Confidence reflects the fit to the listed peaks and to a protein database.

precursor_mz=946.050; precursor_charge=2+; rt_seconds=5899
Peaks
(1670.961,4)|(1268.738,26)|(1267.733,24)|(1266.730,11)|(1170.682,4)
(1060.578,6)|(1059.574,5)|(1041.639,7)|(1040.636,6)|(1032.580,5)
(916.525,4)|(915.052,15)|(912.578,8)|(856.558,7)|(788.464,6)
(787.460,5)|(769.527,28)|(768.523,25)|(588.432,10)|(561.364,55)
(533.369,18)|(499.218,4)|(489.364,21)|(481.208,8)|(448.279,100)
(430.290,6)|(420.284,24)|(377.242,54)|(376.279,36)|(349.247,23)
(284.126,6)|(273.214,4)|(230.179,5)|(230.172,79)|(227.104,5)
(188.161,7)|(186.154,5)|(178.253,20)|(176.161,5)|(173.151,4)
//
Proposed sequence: [TMT6plex]-FALPEGAGSPM[Oxidation]VLK[TMT6plex]
Match probability: 99%
Runners-up: none close
Modifications: a TMT 6/10/11-plex tag on the N-terminus, oxidation on M11 and a TMT 6/10/11-plex tag on K14 | Chemical formula: C81[13C]8H145N17[15N]2O23S | Matched intensity: 73% | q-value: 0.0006 | Taxon: Desulfitobacterium hafniense | Precursor neutral mass: 1890.085 Da | Stretches of unproven order: P4-E5, G6-S9, P10-M11
Peak annotations: 448.279: b2; 230.172: tag ion; 561.364: b3; 377.242: b1; 376.279: y1; 768.523: y5-CH4SO; 420.284: a2; 349.247: a1; 489.364: y2; 533.369: a3; 1266.730: y11-CH4SO; 588.432: y3; 912.578: y7-CH4SO; 1041.639: y9-CH4SO iso1; 1040.636: y9-CH4SO; 1060.578: b9 iso1; 284.126: int. PEG; 787.460: b5; 227.104: int. PE; 1059.574: b9; 499.218: int. PEGAGS

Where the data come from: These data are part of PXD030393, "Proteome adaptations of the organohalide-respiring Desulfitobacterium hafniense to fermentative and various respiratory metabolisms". Organism(s): Desulfitobacterium hafniense DCB-2. Sample details: strain: DCB-2; material: cells; extract: OFF-Gel peptide fraction; fraction: 07. Digestion of the proteins employed trypsin. Recorded with HCD fragmentation (instrument: Orbitrap Fusion Lumos).